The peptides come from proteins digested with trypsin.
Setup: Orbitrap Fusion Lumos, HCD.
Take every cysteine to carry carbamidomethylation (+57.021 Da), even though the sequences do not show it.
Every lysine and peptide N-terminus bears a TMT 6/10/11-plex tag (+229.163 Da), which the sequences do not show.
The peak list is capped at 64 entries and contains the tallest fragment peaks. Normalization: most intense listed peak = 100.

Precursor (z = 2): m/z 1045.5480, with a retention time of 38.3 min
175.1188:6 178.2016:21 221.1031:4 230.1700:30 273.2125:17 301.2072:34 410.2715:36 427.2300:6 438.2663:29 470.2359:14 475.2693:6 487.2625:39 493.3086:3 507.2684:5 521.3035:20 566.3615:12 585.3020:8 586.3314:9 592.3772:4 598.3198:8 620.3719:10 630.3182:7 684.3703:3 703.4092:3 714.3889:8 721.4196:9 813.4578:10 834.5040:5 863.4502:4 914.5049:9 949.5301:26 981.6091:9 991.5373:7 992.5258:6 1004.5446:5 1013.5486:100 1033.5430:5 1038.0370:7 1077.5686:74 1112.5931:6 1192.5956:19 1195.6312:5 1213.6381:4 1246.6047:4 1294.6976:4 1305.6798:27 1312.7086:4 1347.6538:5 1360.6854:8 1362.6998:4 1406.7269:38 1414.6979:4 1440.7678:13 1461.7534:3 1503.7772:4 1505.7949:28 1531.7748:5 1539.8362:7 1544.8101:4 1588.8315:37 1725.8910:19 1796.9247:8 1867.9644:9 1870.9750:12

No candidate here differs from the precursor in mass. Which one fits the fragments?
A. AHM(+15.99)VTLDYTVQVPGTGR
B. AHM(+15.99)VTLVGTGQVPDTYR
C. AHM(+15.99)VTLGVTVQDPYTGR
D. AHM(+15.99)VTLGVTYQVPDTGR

Answer: A
Matched ions (b and y): 15 for A, 9 for B, 9 for C and 9 for D.

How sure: secure
Peak assignments:
- y1, 175.1188
- y5, 487.2625
- y6, 586.3314
- y7, 714.3889
- y8, 813.4578
- y9, 914.5049
- y10, 1077.5686
- y11, 1192.5956
- y12, 1305.6798
- y13, 1406.7269
- y14, 1505.7949
- b1, 301.2072
- b2, 438.2663
- b3, 585.3020
- b4, 684.3703
- y5-NH3, 470.2359
- y15-CH4SO, 1588.8315
- y16-CH4SO, 1725.8910
- b3-CH4SO, 521.3035
- b4-CH4SO, 620.3719
- b5-CH4SO, 721.4196
- b6-CH4SO, 834.5040
- b7-CH4SO, 949.5301
- b8-CH4SO, 1112.5931
- b9-CH4SO, 1213.6381
- b9-H2O++, 630.3182
- b10-CH4SO, 1312.7086
- b11-CH4SO, 1440.7678
- b12-CH4SO, 1539.8362
- a1, 273.2125
- a2, 410.2715
- prec-CH4SO++, 1013.5486
- tag ion, 230.1700